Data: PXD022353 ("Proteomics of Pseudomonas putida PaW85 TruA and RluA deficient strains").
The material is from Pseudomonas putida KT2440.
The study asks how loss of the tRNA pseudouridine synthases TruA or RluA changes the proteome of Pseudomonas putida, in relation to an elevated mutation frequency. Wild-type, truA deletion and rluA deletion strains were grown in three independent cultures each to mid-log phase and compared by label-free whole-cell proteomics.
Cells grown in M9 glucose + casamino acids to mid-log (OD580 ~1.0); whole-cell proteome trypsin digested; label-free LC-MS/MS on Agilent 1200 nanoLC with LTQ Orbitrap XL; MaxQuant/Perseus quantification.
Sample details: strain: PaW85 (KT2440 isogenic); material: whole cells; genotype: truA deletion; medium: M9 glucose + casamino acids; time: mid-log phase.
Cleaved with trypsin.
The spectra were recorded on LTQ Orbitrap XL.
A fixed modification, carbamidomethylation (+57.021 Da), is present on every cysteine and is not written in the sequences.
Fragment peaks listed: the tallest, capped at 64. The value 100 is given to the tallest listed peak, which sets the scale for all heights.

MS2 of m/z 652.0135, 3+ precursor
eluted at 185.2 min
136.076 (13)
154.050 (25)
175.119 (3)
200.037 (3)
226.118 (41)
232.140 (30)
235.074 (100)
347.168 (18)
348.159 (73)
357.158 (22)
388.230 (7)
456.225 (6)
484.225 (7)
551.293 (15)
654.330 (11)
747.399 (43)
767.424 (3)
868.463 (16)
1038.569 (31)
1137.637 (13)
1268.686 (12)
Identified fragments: 175.119 y1, 232.140 y2, 347.168 y3, 484.225 y4, 654.330 y6, 868.463 y8, 1038.569 y10, 1137.637 y11, 1268.686 y12, 747.399 y14 2+, 235.074 b2, 348.159 b3, 226.118 internal PQ, 357.158 internal PQM, 456.225 internal PQMV
Proposed peptide: SM(ox)ILPQMVGLTIAVHN(deam)GR
How sure: almost certain, 99%
Other candidates: nothing close
PTMs: oxidation on M2 and deamidation on N16 | Chemical formula: C84H144N24O25S2 | Theoretical neutral mass: 1953.0176 Da | Explained intensity: 87% | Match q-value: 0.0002 | Protein's organism: Pseudomonas putida | Measured neutral mass: 1953.019 Da